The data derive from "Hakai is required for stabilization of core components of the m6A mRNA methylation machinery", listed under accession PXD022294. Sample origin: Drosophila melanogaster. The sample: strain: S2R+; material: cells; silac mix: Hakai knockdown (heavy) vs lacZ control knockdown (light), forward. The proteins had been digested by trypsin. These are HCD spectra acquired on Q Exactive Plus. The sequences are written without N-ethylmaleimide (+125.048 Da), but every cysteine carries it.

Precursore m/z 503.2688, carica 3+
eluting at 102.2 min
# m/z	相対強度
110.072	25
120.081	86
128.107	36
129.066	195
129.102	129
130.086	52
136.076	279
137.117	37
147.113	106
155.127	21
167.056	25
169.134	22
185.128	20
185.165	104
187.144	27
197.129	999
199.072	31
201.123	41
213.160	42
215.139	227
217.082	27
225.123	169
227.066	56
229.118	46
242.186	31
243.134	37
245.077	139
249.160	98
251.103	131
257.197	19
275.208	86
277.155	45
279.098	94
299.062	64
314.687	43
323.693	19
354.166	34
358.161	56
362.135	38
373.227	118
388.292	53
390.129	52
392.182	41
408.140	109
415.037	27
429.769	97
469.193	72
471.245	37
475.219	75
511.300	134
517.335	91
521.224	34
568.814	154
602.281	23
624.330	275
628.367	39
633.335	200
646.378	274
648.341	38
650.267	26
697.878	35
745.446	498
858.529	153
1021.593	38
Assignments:
745.446 → y_6
136.076 → imm(Y)
624.330 → y_10-H2O++
646.378 → y_5
215.139 → a_2
633.335 → y_10++
225.123 → b_2-H2O
568.814 → y_9++
858.529 → y_7
245.077 → internal ED
511.300 → y_8++
251.103 → internal DY-CO
129.102 → y_1-H2O
373.227 → y_6++
408.140 → internal EDY
147.113 → y_1
185.165 → internal IV-CO
249.160 → internal YI-CO
429.769 → y_7++
279.098 → internal DY
517.335 → y_4
275.208 → y_2
469.193 → b_4-H2O
358.161 → internal IED
227.066 → internal ED-H2O
388.292 → y_3
390.129 → internal EDY-H2O
130.086 → y_1-NH3
229.118 → internal VE
277.155 → internal YI
314.687 → y_5-H2O++
213.160 → internal IV
201.123 → internal VE-CO
392.182 → internal DYI
628.367 → y_5-H2O
1021.593 → y_8
243.134 → b_2
471.245 → internal IVEE
521.224 → internal IEDY
354.166 → b_3-H2O
242.186 → internal IK
217.082 → internal ED-CO
650.267 → b_5
323.693 → y_5++
257.197 → y_2-H2O
ID: EIEDYIVEEIKK (very high, 99%)
Mods: none; Monoisotopic mass: 1506.7817 Da; Error: +1.9 ppm; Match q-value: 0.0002; Taxon: Drosophila melanogaster; Neutral mass: 1506.785 Da